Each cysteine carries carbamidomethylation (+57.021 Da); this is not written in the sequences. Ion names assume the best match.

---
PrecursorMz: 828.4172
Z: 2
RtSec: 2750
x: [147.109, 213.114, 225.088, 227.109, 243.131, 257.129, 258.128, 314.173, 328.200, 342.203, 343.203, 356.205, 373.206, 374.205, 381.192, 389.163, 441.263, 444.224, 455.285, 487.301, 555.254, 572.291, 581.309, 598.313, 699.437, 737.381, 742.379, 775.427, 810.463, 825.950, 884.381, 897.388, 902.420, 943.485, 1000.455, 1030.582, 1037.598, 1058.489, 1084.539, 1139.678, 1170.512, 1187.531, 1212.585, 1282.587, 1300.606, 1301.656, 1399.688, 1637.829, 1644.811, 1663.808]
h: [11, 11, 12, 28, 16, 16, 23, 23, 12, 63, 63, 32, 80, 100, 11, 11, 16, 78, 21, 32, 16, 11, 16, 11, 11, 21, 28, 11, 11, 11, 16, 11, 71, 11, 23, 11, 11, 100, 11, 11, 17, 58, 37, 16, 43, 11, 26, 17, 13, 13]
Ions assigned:
- y10, 1058.489
- y4, 444.224
- y8, 902.420
- y11, 1187.531
- y12, 1300.606
- b12, 1212.585
- y7, 742.379
- y13, 1399.688
- b8-NH3, 737.381
- y11-NH3, 1170.512
- internal LE, 243.131
- y5-NH3, 555.254
- b3, 257.129
- y8-H2O, 884.381
- y12-H2O, 1282.587
- b6, 598.313
- b9-NH3, 897.388
- b11, 1084.539
Likeliest peptide: AANVLEGVCGLQPGDR
Certainty: secure
Also possible: -
Modifications: only the fixed ones; Chemical formula: C68H114N22O24S; Theoretical neutral mass: 1654.8097 Da; Mass error: +6.1 ppm; Species: Mus musculus

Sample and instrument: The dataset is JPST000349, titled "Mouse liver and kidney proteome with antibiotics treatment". Sample organism: Mus musculus. The protein sample was treated with trypsin for digestion. Instrument | TripleTOF 5600.